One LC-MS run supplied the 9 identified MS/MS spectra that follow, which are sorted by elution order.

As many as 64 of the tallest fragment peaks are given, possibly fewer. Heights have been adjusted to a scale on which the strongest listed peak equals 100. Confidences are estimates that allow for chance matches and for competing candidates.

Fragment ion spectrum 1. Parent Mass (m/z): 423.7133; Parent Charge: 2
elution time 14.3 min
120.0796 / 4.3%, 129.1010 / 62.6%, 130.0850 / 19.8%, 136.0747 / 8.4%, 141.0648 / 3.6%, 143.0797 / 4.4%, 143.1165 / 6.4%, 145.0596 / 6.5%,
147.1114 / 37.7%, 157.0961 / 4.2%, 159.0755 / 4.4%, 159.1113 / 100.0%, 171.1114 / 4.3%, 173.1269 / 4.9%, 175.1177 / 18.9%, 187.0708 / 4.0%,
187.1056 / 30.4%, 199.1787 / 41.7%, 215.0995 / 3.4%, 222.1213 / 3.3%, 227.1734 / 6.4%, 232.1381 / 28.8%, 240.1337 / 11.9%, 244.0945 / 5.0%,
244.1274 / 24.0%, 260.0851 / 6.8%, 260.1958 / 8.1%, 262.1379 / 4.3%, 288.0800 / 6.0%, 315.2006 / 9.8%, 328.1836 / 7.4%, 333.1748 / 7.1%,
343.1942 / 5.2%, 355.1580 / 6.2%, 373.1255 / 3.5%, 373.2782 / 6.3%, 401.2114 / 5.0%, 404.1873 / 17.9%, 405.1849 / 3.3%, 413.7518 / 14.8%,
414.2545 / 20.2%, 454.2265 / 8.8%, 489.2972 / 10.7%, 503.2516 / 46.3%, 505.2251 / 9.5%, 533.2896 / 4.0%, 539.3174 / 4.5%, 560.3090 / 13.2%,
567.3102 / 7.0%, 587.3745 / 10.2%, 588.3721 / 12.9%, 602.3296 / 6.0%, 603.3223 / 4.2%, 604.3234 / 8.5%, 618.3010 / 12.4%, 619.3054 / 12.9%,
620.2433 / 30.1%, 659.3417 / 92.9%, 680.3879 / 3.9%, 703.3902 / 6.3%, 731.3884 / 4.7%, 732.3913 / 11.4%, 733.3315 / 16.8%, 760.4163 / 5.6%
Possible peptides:
* LLDGDADK (confident)
Ion assignments:
- y1-H2O, 129.10
- a2, 199.18
- y1, 147.11
- y6, 620.24
- y2-H2O, 244.13
- y1-NH3, 130.09
- y7, 733.33
- y5, 505.23
- y3, 333.17
- b2, 227.17
- int DGD, 288.08
- y2, 262.14

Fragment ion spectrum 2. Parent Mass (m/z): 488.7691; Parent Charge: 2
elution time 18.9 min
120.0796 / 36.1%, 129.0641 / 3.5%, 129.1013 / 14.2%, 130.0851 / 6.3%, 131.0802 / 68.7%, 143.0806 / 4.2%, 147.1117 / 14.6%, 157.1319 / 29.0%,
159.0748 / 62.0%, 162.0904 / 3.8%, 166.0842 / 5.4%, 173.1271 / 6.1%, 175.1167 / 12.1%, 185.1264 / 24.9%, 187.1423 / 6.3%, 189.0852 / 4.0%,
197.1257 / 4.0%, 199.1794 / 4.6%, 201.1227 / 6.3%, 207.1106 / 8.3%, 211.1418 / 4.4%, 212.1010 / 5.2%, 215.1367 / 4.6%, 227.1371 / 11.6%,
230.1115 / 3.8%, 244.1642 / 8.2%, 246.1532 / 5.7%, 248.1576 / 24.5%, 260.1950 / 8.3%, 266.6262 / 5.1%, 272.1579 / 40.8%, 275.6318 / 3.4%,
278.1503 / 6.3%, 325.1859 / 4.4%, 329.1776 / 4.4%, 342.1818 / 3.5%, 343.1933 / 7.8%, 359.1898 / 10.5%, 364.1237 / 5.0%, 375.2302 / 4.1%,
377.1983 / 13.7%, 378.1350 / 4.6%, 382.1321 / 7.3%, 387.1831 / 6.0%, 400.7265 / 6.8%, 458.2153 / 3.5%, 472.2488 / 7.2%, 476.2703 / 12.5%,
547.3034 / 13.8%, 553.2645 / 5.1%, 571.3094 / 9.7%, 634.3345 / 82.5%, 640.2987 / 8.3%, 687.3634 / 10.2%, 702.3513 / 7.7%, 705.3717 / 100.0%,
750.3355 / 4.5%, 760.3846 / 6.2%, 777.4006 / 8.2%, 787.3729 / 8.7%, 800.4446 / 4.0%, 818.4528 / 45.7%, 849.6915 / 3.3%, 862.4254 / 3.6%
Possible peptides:
* SALASAVETK (confident)
Ion assignments:
- y7, 705.37
- y6, 634.33
- a2, 131.08
- b2, 159.07
- y8, 818.45
- b3, 272.16
- int AL-CO, 157.13
- int AL, 185.13
- y2, 248.16
- y1, 147.11
- y1-H2O, 129.10
- y5, 547.30
- y3, 377.20
- y4, 476.27
- y3-H2O, 359.19
- y7-H2O, 687.36
- a3, 244.16
- b4, 343.19
- y8-H2O²⁺, 400.73
- y1-NH3, 130.09
- int SAVE, 387.18
- int ASA-H2O, 212.10
- b4-H2O, 325.19
- int ASAV, 329.18
- y8-H2O, 800.44
- int ASA, 230.11

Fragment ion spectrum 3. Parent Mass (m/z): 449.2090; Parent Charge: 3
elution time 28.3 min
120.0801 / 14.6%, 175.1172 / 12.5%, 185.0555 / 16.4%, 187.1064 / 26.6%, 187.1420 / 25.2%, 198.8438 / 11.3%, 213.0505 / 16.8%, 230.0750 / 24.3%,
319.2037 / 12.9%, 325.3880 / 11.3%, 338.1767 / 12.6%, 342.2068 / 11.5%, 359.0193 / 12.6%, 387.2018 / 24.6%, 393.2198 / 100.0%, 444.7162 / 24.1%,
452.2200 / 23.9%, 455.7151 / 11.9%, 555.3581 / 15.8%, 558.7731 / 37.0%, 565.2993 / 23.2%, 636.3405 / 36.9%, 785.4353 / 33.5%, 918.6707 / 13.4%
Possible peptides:
* DNDIDHALNYR (confident)
Ion assignments:
- y9²⁺, 558.77
- y5, 636.34
- y6²⁺, 387.20
- b2, 230.08
- y7²⁺, 444.72
- y3, 452.22
- y4, 565.30
- b2-NH3, 213.05
- y2, 338.18
- y1, 175.12

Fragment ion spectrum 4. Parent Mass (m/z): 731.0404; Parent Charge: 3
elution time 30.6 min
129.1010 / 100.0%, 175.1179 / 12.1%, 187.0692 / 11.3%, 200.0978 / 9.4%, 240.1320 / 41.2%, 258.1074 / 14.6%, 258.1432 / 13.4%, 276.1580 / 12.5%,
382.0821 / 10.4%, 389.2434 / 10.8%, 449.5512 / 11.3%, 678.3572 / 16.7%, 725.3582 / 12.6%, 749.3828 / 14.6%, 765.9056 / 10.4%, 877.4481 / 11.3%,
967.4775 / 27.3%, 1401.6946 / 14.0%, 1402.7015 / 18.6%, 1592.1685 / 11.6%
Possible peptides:
* EKGEAFKPLNEAQAM(+15.99)AALEK (probable)
Ion assignments:
- y1-H2O, 129.10
- b2-H2O, 240.13
- y18²⁺, 967.48
- y13 13C, 1402.70
- y6, 678.36
- y7, 749.38
- int GEA, 258.11
- y13, 1401.69
- b2, 258.14
- p-NH3³⁺, 725.36
- y2, 276.16
- y8, 877.45
- int GE, 187.07
- y3, 389.24

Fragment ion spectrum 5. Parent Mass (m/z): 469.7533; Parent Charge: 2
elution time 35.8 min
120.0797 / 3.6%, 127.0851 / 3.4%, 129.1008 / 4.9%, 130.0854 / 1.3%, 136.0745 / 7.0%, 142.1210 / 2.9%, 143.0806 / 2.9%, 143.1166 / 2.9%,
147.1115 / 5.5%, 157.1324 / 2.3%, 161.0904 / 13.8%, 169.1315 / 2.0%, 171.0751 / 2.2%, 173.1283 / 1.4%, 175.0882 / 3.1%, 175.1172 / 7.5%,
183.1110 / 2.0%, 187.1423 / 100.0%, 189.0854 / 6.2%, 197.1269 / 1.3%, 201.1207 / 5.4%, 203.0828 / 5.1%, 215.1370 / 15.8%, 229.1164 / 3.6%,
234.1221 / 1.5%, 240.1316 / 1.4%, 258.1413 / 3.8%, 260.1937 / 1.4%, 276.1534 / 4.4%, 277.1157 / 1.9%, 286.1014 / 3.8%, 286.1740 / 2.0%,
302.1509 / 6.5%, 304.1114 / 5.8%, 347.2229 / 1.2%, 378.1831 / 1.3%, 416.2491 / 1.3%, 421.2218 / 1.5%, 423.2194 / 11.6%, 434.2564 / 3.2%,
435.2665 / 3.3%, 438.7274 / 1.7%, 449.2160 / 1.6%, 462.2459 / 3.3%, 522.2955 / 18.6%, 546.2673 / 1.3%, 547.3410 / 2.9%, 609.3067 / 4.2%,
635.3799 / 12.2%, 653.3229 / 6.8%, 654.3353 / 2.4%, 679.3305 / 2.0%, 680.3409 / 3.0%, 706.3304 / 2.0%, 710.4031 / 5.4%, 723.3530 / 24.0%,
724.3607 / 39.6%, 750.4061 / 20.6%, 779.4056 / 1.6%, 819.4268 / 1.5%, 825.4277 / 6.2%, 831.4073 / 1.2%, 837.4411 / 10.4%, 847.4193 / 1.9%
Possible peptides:
* TLAMVFEK (confident)
Ion assignments:
- a2, 187.14
- y6, 724.36
- y4, 522.30
- b2, 215.14
- y3, 423.22
- y7, 837.44
- y5, 653.32
- int AMV, 302.15
- y1, 147.11
- int AM, 203.08
- y1-H2O, 129.10
- y2, 276.15
- y2-H2O, 258.14
- Imm-F, 120.08
- int AM-CO, 175.09
- b3, 286.17
- int FE, 277.12
- int AMVF, 449.22
- y7-H2O, 819.43
- y1-NH3, 130.09
- b2-H2O, 197.13
- int MVF, 378.18
Likely interfering peptide: LDYLSSLK [z=2] - b2 229.12, y2 260.19, y3 347.22, y4 434.26, y5 547.34, y6 710.40, y7 825.43

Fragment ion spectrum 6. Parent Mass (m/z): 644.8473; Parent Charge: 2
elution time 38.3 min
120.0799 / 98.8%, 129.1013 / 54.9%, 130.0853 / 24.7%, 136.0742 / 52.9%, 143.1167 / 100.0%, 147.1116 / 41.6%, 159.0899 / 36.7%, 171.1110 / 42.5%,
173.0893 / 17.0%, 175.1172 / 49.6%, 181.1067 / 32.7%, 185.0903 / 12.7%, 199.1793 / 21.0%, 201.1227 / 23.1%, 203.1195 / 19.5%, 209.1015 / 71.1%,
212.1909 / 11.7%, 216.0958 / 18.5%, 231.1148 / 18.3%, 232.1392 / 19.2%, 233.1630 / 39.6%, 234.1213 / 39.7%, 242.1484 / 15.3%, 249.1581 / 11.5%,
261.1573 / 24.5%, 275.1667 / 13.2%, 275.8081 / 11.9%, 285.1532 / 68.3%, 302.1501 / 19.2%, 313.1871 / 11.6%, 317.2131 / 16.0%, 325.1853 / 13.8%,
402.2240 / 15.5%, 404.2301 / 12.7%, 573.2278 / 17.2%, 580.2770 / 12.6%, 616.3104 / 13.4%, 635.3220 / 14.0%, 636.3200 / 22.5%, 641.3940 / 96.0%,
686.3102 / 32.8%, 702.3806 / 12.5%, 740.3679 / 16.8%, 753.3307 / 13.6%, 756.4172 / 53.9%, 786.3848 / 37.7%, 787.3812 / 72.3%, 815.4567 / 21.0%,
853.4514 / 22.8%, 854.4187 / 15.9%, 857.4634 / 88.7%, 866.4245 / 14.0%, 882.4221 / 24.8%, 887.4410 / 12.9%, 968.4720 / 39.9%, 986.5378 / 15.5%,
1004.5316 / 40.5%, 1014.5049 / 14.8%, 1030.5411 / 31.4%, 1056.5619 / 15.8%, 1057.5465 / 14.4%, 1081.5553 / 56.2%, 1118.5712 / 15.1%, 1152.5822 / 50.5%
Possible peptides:
* GLNFTDPVQAVK (confident)
Ion assignments:
- a2, 143.12
- Imm-F, 120.08
- y6, 641.39
- y8, 857.46
- b3, 285.15
- y1-H2O, 129.10
- y7, 756.42
- b2, 171.11
- y1, 147.11
- y9, 1004.53
- y1-NH3, 130.09
- y3, 317.21
- y10, 1118.57
- int PVQ, 325.19

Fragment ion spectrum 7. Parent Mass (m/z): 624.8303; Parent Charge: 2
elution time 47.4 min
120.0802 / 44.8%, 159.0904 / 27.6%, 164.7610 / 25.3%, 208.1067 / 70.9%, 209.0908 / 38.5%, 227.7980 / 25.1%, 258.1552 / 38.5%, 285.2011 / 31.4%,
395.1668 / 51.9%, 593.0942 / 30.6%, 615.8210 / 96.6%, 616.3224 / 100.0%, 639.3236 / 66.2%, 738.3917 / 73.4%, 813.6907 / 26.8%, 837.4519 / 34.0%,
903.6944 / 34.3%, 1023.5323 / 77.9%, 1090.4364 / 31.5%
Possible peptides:
* QPWVVYGLMR (probable)
Ion assignments:
- p-NH3²⁺, 616.32
- p-H2O²⁺, 615.82
- y8, 1023.53
- y6, 738.39
- b2-H2O, 208.11
- y5, 639.32
- b3-NH3, 395.17
- b2-NH3, 209.09
- y7, 837.45
- Imm-W, 159.09

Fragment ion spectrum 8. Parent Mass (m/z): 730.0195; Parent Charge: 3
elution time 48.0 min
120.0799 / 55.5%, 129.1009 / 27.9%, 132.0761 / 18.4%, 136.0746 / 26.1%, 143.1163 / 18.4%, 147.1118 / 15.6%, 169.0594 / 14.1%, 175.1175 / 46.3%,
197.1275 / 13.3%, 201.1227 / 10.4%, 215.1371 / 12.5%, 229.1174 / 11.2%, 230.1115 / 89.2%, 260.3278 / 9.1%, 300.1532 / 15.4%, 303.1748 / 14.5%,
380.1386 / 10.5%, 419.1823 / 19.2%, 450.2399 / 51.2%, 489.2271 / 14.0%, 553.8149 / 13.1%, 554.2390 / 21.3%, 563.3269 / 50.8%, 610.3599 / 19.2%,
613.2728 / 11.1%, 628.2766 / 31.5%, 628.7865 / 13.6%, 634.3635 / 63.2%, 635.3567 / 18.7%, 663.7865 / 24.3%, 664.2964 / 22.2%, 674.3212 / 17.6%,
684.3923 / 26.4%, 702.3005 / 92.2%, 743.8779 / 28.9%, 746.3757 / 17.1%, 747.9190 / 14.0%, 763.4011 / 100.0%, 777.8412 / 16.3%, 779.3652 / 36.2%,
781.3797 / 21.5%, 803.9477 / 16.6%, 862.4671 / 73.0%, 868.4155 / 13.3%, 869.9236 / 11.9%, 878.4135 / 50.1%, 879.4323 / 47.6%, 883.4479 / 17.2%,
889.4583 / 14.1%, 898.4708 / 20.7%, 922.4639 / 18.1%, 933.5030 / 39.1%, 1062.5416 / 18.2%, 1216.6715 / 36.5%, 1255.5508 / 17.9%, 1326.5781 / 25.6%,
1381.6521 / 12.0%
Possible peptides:
* MMRPGEPPTEEAVEALFQR (confident)
Ion assignments:
- y6, 763.40
- b6, 702.30
- y7, 862.47
- y5, 634.36
- Imm-F, 120.08
- y3, 450.24
- y4, 563.33
- b8-H2O, 878.41
- y1, 175.12
- y8, 933.50
- b11²⁺, 628.28
- y13²⁺, 743.88
- b12, 1326.58
- b12²⁺, 663.79
- int PPTEE, 554.24
- b3, 419.18
- y9, 1062.54
- b11, 1255.55
- y6-NH3, 746.38
- b14²⁺, 777.84
- int EAV, 300.15
- y2, 303.17
- b16²⁺, 869.92
- int VE, 229.12
- int VE-CO, 201.12

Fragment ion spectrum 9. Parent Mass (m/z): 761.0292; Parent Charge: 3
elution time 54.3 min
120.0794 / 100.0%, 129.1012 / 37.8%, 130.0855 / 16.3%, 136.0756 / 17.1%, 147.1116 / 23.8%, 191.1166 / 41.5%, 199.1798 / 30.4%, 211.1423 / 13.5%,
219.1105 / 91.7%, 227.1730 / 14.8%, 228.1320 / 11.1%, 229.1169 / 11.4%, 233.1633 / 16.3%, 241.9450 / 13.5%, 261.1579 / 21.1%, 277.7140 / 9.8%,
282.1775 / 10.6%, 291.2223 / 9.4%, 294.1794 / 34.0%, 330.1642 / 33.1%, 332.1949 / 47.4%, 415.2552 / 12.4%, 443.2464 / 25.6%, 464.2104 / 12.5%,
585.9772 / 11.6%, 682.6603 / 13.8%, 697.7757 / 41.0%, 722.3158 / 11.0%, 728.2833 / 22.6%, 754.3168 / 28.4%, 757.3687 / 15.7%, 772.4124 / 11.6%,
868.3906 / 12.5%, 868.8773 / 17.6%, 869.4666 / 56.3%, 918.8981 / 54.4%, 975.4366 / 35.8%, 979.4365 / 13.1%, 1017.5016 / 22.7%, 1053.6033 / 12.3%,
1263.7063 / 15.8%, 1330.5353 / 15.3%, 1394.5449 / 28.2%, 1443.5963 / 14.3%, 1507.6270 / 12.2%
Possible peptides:
* FAILTDILGDEDHLGDM(+15.99)DFK (probable)
Ion assignments:
- Imm-F, 120.08
- b2, 219.11
- y16²⁺, 918.90
- b3, 332.19
- a2, 191.12
- y12²⁺, 697.78
- y1-H2O, 129.10
- y17²⁺, 975.44
- y2, 294.18
- int LTD, 330.16
- int IL-CO, 199.18
- y13²⁺, 754.32
- y12, 1394.54
- int ILTD, 443.25
- y1, 147.11
- y6, 728.28
- y1-NH3, 130.09
- int IL, 227.17
- y13, 1507.63
- int DI, 229.12
- y13-CH4SO²⁺, 722.32

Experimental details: Peptides were produced with trypsin as the protease. The fragmentation method was HCD, and the measurements were made on Orbitrap Exploris 480.